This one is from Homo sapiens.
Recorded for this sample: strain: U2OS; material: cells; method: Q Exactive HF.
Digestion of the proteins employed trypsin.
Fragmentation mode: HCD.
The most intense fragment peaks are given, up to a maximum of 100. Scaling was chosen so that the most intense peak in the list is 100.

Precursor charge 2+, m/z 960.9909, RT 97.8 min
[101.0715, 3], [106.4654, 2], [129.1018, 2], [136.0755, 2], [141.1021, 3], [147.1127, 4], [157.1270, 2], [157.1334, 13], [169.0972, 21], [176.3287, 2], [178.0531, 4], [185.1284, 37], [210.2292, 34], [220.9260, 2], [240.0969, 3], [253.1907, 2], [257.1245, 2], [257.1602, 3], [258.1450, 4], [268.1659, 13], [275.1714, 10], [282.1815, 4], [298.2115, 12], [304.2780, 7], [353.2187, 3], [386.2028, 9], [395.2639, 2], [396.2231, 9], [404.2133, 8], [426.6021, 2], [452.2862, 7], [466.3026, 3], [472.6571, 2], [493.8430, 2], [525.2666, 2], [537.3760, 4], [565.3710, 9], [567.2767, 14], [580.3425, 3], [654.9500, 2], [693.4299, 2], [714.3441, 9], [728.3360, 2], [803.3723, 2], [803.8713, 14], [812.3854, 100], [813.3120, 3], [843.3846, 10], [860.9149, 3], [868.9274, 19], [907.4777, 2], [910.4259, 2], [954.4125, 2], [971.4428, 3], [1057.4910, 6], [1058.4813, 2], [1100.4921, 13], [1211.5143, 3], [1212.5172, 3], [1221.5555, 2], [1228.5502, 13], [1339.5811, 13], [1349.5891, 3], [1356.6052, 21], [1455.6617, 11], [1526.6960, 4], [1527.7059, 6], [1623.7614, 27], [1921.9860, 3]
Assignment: ALLPAVQQEQEFYEQK (secure, 99%)
Modified residues: none | Molecular formula: C87H133N21O28 | Calculated monoisotopic mass: 1919.9629 Da | Share of listed intensity explained: 80% | Organism: Homo sapiens
Fragment ions: 101.0715 -> imm. Q, 129.1018 -> y1-H2O, 136.0755 -> imm. Y, 141.1021 -> internal-PA-CO, 147.1127 -> y1, 157.1334 -> a2, 169.0972 -> internal-PA, 185.1284 -> b2, 257.1245 -> internal-QQ, 257.1602 -> y2-H2O, 258.1450 -> y2-NH3, 268.1659 -> internal-PAV, 275.1714 -> y2, 282.1815 -> internal-LPA, 298.2115 -> b3, 386.2028 -> y3-H2O, 395.2639 -> b4, 396.2231 -> internal-PAVQ, 404.2133 -> y3, 466.3026 -> b5, 537.3760 -> a6, 565.3710 -> b6, 567.2767 -> y4, 693.4299 -> b7, 714.3441 -> y5, 728.3360 -> y11^2, 803.3723 -> y13-H2O^2, 803.8713 -> y13-NH3^2, 812.3854 -> y13^2, 843.3846 -> y6, 868.9274 -> y14^2, 954.4125 -> y7-NH3, 971.4428 -> y7, 1100.4921 -> y8, 1211.5143 -> y9-NH3, 1212.5172 -> y9-NH3+i, 1228.5502 -> y9, 1339.5811 -> y10-NH3, 1356.6052 -> y10, 1455.6617 -> y11, 1623.7614 -> y13